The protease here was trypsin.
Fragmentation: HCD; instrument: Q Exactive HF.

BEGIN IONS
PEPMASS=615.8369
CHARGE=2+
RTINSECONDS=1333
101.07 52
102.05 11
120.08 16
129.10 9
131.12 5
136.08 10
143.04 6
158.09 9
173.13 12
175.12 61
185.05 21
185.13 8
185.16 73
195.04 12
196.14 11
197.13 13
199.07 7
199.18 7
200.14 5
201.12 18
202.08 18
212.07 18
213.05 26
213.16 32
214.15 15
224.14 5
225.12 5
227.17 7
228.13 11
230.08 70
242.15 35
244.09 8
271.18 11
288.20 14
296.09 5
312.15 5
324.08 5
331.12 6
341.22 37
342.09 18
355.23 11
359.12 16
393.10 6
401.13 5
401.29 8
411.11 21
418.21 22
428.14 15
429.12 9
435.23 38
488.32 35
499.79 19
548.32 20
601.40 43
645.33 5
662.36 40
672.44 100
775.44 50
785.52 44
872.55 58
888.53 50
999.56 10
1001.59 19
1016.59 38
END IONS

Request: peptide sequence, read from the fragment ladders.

Given a precursor m/z of 615.8369 and a charge of 2+, the neutral mass equals 1229.659 Da.

y series, reading in from the C-terminus, initial value water plus a proton (19.018):
y1 175.12: +156.10 = R
y2 288.20: +113.08 = L/I
y3 401.29: +113.09 = L/I
y4 488.32: +87.03 = S
y5 601.40: +113.08 = L/I
y6 672.44: +71.04 = A
y7 785.52: +113.08 = L/I
y8 872.55: +87.03 = S
y9 1001.59: +129.04 = E
Last y -> MH+ (whole peptide): 229.08 = a mass that would fit D + N

b series, read from the N-terminus, starting from a proton (1.007):
b2 230.08: +229.07 = a mass that would fit D + N
b3 359.12: +129.04 = E

Together the steps give <229.07>ESLALSLLR, with each open stretch written as its mass. Mass does not tell L from I, so L stands for either.

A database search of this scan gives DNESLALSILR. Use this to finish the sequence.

229.07: DN, 229.070 by calculation
Whole peptide: calculated 1229.662 Da, measured 1229.659.

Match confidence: 0.99
Annotated peaks: immonium E 102.05 | y1-17 158.09 | internal SL-28 173.13 | y1 175.12 | internal LA 185.13 | internal IL-28 199.18 | internal SL 201.12 | a2 202.08 | b2-18 212.07 | b2-17 213.05 | internal IL 227.17 | b2 230.08 | internal NE 244.09 | y2-17 271.18 | y2 288.20 | a3 331.12 | b3-17 342.09 | b3 359.12 | y3 401.29 | b4-18 428.14 | b4-17 429.12 | y4 488.32 | y5 601.40 | y6 672.44 | y7 785.52 | y8 872.55 | y9 1001.59